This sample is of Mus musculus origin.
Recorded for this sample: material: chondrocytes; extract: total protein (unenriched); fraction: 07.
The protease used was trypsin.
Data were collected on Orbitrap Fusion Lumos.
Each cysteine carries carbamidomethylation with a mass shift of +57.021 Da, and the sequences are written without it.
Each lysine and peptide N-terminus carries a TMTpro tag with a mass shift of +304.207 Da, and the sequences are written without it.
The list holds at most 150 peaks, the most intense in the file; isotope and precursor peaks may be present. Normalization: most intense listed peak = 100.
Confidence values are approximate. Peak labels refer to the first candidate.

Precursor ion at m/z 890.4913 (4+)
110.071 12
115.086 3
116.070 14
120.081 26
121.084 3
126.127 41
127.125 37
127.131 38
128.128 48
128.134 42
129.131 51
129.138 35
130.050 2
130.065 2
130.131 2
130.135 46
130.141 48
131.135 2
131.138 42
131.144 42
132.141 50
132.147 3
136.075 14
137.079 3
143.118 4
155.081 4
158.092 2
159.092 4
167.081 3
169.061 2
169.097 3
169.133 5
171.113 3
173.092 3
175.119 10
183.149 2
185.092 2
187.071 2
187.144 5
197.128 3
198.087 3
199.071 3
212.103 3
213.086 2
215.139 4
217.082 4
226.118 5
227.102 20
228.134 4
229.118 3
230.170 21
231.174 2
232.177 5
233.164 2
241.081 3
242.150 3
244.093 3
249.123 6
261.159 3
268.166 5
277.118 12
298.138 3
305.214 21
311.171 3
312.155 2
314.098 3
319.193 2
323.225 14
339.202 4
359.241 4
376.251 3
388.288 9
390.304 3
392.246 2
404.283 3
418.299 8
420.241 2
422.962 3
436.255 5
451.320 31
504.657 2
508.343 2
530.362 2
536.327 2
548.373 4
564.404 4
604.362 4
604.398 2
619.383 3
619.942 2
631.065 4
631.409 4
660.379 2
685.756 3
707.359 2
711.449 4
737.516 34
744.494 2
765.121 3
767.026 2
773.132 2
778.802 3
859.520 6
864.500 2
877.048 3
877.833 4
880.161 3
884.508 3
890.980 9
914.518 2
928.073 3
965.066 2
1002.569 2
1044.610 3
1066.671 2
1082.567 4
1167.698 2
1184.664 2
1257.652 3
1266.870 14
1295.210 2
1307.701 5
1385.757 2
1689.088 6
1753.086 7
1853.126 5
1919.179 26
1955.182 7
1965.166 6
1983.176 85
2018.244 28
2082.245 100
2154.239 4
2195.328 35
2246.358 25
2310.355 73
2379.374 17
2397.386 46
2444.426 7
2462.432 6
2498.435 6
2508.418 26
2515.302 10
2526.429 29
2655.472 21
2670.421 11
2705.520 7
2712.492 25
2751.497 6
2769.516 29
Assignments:
- 116.070: y1 +P
- 737.516: b1 +K
- 1266.870: b3 +PK
- 422.962: b3^3
- 1753.086: b7
- 877.048: b7^2
- 1983.176: b9 +TE
- 2082.245: b10 +V
- 2195.328: b11 +L
- 2310.355: b12 +D
- 2397.386: b13 +S
- 2526.429: b14 +E
- 2655.472: b15 +E
- 2712.492: b16 +G
- 2769.516: b17 +G
- 227.102: y2-18
- 1689.088: b7-64
- 1919.179: b9-64
- 1965.166: b9-18
- 2018.244: b10-64
- 2246.358: b12-64
- 2379.374: b13-18
- 2462.432: b14-64
- 2508.418: b14-18
- 2705.520: b17-64
- 2751.497: b17-18
- 1955.182: a9
- 2498.435: a14
- 143.118: internal GL-28
- 155.081: internal AT-18
- 169.061: internal EG-18
- 171.113: internal GL
- 173.092: internal AT
- 187.071: internal EG
- 187.144: internal TI-28
- 197.128: internal TI-18
- 199.071: internal SE-18
- 215.139: internal TI
- 217.082: internal SE
- 228.134: internal GGL
- 229.118: internal EV
- 233.164: internal IF-28
- 242.150: internal GLA
- 244.093: internal EGG
- 249.123: internal FE-28
- 261.159: internal IF
- 277.118: internal FE
- 530.362: internal PK
- 120.081: immonium F
- 305.214: whole tag
- 126.127: reporter
- 127.125: reporter
- 127.131: reporter
- 128.128: reporter
- 128.134: reporter
- 129.131: reporter
- 129.138: reporter
- 130.131: reporter
- 130.135: reporter
- 130.141: reporter
- 131.135: reporter
- 131.138: reporter
- 131.144: reporter
- 132.141: reporter
- 132.147: reporter
- 121.084: immonium F iso1
Possible peptides:
  KPKPM(ox)LETEVLDSEEGGLATIFEP [0.99]
PTMs: oxidation on M5
Calculated mass: 3557.9360 Da
Precursor error: +0.0 ppm
Matched intensity: 78%
Bond coverage: 13 of 23
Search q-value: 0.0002
Source protein: Exportin-5 (Xpo5, Q924C1)
Position in protein: 1181-1204
Protein's organism: Mus musculus